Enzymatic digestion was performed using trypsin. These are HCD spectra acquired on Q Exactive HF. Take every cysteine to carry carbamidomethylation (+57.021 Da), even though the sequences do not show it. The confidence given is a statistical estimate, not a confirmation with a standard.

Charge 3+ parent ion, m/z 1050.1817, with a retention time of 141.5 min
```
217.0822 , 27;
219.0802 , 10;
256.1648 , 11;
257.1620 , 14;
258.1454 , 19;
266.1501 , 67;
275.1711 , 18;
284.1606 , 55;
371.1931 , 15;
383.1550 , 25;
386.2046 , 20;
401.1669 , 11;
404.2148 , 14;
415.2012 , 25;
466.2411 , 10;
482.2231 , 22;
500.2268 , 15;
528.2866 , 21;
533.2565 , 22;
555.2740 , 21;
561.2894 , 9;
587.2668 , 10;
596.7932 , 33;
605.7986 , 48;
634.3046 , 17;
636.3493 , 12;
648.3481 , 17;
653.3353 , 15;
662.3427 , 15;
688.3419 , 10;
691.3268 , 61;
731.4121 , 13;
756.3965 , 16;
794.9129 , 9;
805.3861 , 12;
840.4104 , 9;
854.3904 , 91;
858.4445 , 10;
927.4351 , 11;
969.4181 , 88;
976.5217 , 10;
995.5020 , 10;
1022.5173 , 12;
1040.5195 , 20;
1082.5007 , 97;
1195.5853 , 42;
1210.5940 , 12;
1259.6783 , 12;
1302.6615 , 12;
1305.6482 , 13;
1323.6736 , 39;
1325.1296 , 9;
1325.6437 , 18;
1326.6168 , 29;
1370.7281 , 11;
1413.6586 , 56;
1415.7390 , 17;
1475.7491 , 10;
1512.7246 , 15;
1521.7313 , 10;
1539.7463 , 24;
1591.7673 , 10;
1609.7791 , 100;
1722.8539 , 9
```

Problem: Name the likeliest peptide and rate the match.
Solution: TDPSVSAM[Oxidation]VGIHNTLPVSMIIDYGTEEQK
Reliability: 0.99

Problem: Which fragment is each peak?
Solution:
* 1609.7791 = y14+
* 1082.5007 = y9+
* 854.3904 = y7+
* 969.4181 = y8+
* 266.1501 = PSV-H2O internal
* 691.3268 = y6+
* 1413.6586 = y12+
* 284.1606 = PSV internal
* 1195.5853 = y10+
* 1326.6168 = y11+
* 217.0822 = b2+
* 383.1550 = b4-H2O+
* 415.2012 = PVSM internal
* 1539.7463 = b15+
* 533.2565 = y4+
* 482.2231 = b5-H2O+
* 528.2866 = PVSMI internal
* 386.2046 = y3-H2O+
* 258.1454 = y2-NH3+
* 275.1711 = y2+
* 634.3046 = y5+
* 371.1931 = PSVS internal
* 1512.7246 = y13+
* 404.2148 = y3+
* 257.1620 = y2-H2O+
* 805.3861 = y14++
* 401.1669 = b4+
* 466.2411 = IHNT internal
* 1475.7491 = b15-CH4SO+
* 219.0802 = AM[Oxidation] internal
* 587.2668 = b6+
* 1521.7313 = b15-H2O+
* 1591.7673 = y14-H2O+
* 1722.8539 = y15+
* 840.4104 = b9-CH4SO+

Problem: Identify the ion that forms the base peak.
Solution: The peak at m/z 1609.7791 is y14+: the last 14 residues (PVSMIIDYGTEEQK), charge 1+.

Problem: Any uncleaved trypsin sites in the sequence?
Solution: No, none.